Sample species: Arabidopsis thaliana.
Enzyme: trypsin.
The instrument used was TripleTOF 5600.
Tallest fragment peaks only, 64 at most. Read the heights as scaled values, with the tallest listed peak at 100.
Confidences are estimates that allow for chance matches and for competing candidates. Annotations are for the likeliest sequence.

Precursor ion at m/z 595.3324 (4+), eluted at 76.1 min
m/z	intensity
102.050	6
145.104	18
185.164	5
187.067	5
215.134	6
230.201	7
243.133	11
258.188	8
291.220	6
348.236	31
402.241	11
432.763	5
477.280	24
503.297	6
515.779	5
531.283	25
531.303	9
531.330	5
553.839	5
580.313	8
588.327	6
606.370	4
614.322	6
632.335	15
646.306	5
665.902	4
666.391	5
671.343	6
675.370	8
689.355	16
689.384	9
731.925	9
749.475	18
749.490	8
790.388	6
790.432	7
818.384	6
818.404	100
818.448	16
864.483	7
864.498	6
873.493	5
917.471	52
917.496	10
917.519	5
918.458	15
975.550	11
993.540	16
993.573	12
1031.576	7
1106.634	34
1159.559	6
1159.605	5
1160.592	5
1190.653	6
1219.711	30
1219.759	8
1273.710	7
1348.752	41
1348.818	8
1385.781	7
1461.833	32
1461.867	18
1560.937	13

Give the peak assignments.
- 291.220: y1
- 348.236: y2
- 477.280: y3
- 749.475: y4
- 864.498: y5
- 432.763: y5²⁺
- 993.540: y6
- 1106.634: y7
- 1219.711: y8
- 1348.752: y9
- 1461.833: y10
- 1560.937: y11
- 258.188: b1
- 402.241: b3
- 531.283: b4
- 632.335: b5
- 689.355: b6
- 818.404: b7
- 917.471: b8
- 1159.605: b10
- 1385.781: b12
- 975.550: y6-H2O
- 614.322: b5-H2O
- 671.343: b6-H2O
- 230.201: a1
- 503.297: a4
- 243.133: internal LE

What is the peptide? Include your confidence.
(itraq4)-ISGETGEVLELLEDK(itraq4)EGK(itraq4) (firm, 99%)